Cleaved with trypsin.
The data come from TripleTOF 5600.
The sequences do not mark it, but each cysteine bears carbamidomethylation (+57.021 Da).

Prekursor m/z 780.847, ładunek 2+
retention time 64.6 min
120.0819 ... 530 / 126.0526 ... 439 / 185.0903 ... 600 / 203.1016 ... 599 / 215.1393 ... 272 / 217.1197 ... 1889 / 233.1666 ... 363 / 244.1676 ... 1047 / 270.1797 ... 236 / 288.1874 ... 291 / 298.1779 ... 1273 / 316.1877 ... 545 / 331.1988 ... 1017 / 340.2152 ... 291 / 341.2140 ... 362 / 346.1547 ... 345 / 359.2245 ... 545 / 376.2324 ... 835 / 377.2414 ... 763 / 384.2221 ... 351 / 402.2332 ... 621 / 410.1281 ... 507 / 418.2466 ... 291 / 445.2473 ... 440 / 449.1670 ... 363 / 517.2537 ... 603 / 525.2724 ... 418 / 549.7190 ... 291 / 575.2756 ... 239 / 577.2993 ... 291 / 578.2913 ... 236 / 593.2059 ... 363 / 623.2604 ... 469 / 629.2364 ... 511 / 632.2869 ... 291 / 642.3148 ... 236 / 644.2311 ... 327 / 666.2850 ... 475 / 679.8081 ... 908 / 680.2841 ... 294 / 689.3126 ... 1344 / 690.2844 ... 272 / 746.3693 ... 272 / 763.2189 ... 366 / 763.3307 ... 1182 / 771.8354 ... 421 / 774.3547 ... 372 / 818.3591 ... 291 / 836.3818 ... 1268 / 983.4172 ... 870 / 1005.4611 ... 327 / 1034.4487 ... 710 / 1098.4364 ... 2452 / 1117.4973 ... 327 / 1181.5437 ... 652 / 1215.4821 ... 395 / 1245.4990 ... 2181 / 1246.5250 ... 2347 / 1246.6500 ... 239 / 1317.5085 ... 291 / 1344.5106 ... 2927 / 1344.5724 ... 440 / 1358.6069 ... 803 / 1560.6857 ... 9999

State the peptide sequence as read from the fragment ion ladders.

A precursor at m/z 780.847 with charge 2+ means a neutral mass of 1559.679 Da.

The y ions, taken from the C-terminus, build up from water plus a proton (19.018):
y2 244.1676: +225.1498 = perhaps K + P (order unknown)
y3 331.1988: +87.0312 = S
y4 402.2332: +71.0344 = A
y5 517.2537: +115.0205 = D
y6 632.2869: +115.0332 = D
y7 689.3126: +57.0257 = G
y8 836.3818: +147.0692 = F
y9 983.4172: +147.0354 = M(+15.99)
y10 1098.4364: +115.0192 = D
y11 1245.4990: +147.0626 = F
Between the last y ion and the whole peptide (MH+): 315.19 = an open gap

The b-ion series, read from the N-terminus, with a start of 1.007 (one proton):
b2 203.1016: +202.0943 = perhaps A + M, or T + T (order unknown)
b3 316.1877: +113.0861 = L/I
b5 578.2913: +262.1036 = perhaps D + F (order unknown)

Result: (202.0943 Da)LFDM[Oxidation]FGDDAS(225.1498 Da), incomplete where a mass is shown. Leu and Ile weigh the same, so both are written L.

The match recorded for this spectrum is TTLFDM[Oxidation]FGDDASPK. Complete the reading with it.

202.0943 = TT (calculated 202.095)
225.1498 = PK (calculated 225.148)
The peptide's calculated mass is 1559.681 Da.

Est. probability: 99%
Fragment ions: 1560.6857 (parent), 1098.4364 (y10), 1245.4990 (y11), 689.3126 (y7), 298.1779 (b3-H2O), 836.3818 (y8), 244.1676 (y2), 331.1988 (y3), 679.8081 (y12++), 983.4172 (y9), 1358.6069 (y12), 1034.4487 (y10-CH4SO), 402.2332 (y4), 517.2537 (y5), 185.0903 (b2-H2O), 203.1016 (b2), 316.1877 (b3), 120.0819 (imm. F), 623.2604 (y11++), 445.2473 (b4-H2O), 771.8354 (parent-H2O++), 384.2221 (y4-H2O), 549.7190 (y10++), 632.2869 (y6), 818.3591 (y8-H2O), 1317.5085 (b12), 288.1874 (a3), 578.2913 (b5)